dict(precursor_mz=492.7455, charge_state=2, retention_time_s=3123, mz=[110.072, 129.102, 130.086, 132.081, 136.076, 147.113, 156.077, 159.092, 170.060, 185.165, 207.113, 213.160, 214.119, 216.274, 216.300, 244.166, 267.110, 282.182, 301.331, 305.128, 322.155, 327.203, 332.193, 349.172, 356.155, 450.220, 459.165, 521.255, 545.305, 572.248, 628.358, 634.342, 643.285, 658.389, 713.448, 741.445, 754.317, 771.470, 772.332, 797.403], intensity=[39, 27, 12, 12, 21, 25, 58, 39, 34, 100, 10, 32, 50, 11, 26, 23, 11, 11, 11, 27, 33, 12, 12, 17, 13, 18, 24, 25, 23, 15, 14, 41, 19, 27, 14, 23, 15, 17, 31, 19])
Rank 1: LVEALCAEH (prob. 0.99)
Modifications: none; Molecular formula: C42H69N11O14S; Calculated mass: 983.4746 Da; Error: +1.9 ppm; Backbone bonds with an ion: 6 of 8; Cleavage: one end was not made by the enzyme
Interpreted peaks:
Imm-H: 110.072
y1: 156.077
a2: 185.165
b2: 213.160
y2-H2O: 267.110
y3: 356.155
y4: 459.165
y5: 572.248
y6: 643.285
y7-H2O: 754.317
y7: 772.332

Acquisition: Organism: Mus musculus. Experimental condition: strain: C57BL/10J; extract: SDS lysate, MED FASP LysC and trypsin digest. Peptides were generated by digestion with trypsin. Instrument = Q Exactive HF; fragmentation = HCD.